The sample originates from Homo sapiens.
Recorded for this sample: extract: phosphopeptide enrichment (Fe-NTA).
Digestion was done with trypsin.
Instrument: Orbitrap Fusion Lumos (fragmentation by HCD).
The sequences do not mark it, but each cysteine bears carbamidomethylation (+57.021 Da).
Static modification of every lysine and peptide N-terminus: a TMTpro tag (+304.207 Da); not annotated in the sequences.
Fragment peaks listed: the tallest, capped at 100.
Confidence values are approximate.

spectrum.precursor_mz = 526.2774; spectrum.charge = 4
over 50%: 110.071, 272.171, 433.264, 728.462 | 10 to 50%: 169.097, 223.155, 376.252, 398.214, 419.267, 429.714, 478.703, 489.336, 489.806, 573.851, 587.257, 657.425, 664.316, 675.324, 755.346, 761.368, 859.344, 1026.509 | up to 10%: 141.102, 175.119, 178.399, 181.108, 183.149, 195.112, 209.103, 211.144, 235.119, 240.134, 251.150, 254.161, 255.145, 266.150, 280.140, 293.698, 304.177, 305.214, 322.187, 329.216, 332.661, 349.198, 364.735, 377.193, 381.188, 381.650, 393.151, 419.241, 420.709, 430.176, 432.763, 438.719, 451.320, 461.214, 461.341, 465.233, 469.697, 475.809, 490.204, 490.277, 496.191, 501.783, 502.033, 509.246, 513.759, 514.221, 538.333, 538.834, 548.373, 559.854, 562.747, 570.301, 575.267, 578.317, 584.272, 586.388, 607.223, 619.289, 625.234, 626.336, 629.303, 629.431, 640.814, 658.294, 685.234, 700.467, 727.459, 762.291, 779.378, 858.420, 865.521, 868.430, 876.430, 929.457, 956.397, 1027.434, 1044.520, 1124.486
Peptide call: ALPAAHIPAPPHEGS(ph)PR
Confidence: 99%
Lower-ranked matches: -
Chemical formula: C85[13C]7H146N25[15N]2O27P
Theoretical neutral mass: 2101.0795 Da
Error: +0.5 ppm
Bond coverage: 15 of 16
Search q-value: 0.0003
From protein: Zinc finger protein with KRAB and SCAN domains 1 (ZKSCAN1, P17029)
Position in protein: 194-210
Observed mass: 2101.080 Da
Order not shown by the fragments: G14-S15
Explained peaks:
175.119	y1
272.171	y2
496.191	y4
625.234	y5
762.291	y6
381.650	y6 2+
859.344	y7
430.176	y7 2+
956.397	y8
478.703	y8 2+
1027.434	y9
514.221	y9 2+
1124.486	y10
562.747	y10 2+
619.289	y11 2+
376.252	b1
489.336	b2
586.388	b3
657.425	b4
728.462	b5
865.521	b6
433.264	b6 2+
489.806	b7 2+
538.333	b8 2+
573.851	b9 2+
254.161	y2-H2O
255.145	y2-NH3
398.214	y4-H3PO4
607.223	y5-H2O
664.316	y6-H3PO4
332.661	y6-H3PO4 2+
761.368	y7-H3PO4
381.188	y7-H3PO4 2+
858.420	y8-H3PO4
429.714	y8-H3PO4 2+
469.697	y8-H2O 2+
929.457	y9-H3PO4
465.233	y9-H3PO4 2+
1026.509	y10-H3PO4
513.759	y10-H3PO4 2+
570.301	y11-H3PO4 2+
461.341	a2
629.431	a4
700.467	a5
501.783	precursor-H3PO4 4+
141.102	int(PA-CO)
169.097	int(PA)
181.108	int(AH-CO)
183.149	int(LP-CO)
195.112	int(PP)
209.103	int(AH)
211.144	int(LP)
223.155	int(HI-CO)
235.119	int(PH)
240.134	int(PAA)
251.150	int(HI)
266.150	int(PAP)
280.140	int(AAH)
322.187	int(AHI)
377.193	int(PAAH)
419.241	int(AHIP)
461.214	int(PPHE)
490.277	int(PAAHI)
629.303	int(PAPPHE)
685.234	int(PPHEGS(ph))
110.071	imm. H
305.214	whole tag
502.033	precursor-H3PO4 4+ isotope
538.834	b8 2+ isotope